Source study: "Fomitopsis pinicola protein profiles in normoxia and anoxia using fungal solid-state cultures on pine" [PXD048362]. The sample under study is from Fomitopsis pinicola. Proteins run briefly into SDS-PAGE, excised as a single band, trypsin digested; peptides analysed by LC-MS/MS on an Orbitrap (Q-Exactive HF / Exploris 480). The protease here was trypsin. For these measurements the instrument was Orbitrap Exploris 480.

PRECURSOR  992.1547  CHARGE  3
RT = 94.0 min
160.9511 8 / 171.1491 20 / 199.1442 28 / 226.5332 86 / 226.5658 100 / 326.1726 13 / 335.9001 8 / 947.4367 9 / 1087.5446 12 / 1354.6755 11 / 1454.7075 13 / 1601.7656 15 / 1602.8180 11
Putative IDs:
1. VVNPDLYVC(cam)AELFTGSEDTDKLFVSR	0.60
Annotated peaks:
ion	m/z
a2	171.1491
b2	199.1442
internal-PDL	326.1726
y19++	1087.5446
y13	1454.7075
y14	1601.7656